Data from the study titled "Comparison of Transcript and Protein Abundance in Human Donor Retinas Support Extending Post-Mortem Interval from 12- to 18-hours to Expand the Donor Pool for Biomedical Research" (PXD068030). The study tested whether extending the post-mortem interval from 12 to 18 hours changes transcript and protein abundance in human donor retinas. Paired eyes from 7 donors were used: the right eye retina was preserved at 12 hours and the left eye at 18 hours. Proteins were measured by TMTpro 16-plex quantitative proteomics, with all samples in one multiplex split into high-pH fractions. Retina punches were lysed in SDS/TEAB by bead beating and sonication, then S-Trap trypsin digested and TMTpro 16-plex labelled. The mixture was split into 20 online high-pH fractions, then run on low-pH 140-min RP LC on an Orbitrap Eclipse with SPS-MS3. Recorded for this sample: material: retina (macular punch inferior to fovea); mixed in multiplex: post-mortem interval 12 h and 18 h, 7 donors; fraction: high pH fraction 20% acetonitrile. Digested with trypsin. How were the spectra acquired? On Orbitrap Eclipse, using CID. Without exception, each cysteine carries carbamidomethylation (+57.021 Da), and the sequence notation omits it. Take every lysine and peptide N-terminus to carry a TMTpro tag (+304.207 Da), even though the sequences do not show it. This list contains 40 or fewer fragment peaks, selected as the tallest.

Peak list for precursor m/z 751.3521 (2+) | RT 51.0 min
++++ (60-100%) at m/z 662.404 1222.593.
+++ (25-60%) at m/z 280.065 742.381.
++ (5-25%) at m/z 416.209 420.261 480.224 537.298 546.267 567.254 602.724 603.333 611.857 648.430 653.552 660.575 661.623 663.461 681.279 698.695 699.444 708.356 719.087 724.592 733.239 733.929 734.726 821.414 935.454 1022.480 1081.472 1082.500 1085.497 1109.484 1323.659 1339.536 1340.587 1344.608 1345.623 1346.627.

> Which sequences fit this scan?
GCDALNSSLTC
ID confidence: high, 99%
Lower-ranked matches: none close

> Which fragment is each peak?
  480.224 y(4)
  567.254 y(5)
  681.279 y(6)
  708.356 b(4)
  821.414 b(5)
  935.454 b(6)
  1022.480 b(7)
  1109.484 b(8)
  1222.593 b(9)
  1323.659 b(10)

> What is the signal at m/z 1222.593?
m/z 1222.593 is identified as b(9), representing the first 9 residues (GCDALNSSL), charge 1+.

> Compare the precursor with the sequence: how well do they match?
The expected m/z is 751.3509, making the error +1.5 ppm.